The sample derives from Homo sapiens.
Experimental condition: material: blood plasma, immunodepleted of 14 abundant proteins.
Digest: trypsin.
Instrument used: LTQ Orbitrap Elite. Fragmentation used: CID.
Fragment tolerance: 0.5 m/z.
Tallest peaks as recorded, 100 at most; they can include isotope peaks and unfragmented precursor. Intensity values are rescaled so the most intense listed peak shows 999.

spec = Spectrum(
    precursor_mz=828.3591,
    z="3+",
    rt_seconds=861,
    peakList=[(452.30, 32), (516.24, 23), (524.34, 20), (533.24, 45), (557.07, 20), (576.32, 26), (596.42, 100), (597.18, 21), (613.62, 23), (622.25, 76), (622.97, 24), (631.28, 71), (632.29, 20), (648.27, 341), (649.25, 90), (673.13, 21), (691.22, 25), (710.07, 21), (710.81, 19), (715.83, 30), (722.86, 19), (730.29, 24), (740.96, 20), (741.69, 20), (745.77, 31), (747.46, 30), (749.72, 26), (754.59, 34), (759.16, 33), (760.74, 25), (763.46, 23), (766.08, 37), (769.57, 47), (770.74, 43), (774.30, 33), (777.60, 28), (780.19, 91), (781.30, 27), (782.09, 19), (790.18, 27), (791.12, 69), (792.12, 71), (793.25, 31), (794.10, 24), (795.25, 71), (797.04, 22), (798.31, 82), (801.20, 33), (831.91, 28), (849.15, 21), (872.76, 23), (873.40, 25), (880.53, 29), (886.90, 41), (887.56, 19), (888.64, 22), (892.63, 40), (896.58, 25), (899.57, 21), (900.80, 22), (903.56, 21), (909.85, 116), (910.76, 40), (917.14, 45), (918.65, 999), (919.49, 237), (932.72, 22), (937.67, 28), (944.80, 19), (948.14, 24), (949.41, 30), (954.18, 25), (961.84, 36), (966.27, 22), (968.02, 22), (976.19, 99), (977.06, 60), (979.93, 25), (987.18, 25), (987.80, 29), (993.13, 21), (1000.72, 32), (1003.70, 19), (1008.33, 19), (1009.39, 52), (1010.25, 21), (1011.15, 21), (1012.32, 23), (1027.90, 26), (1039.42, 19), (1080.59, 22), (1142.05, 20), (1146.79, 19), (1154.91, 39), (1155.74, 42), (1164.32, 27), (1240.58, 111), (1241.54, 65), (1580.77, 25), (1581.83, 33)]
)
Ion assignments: y15++ at 918.65, b5 at 648.27, y15-NH3++ or y15-H2O++ at 909.85, y10 at 1240.58, y16++ at 976.19, y7 at 780.19, b5 iso1 at 649.25, b5-NH3 at 631.28, y10 iso1 at 1241.54, b17++ at 1009.39, b4 at 533.24, b6 at 747.46, y7 iso1 at 781.30, y13 at 1580.77, b6-NH3 at 730.29, b4-NH3 at 516.24, y9 at 1080.59, b7 at 903.56, b5-NH3 iso1 at 632.29
Proposed peptide: RC[Carbamidomethyl]TDDVRPQDC[Carbamidomethyl]YHGAGEQYR
Confidence: near certain
Also possible: none found
Modified residues: carbamidomethylation on C2 and carbamidomethylation on C11; Chemical formula: C100H151N35O36S2; Explained intensity: 46%; Precursor neutral mass: 2482.055 Da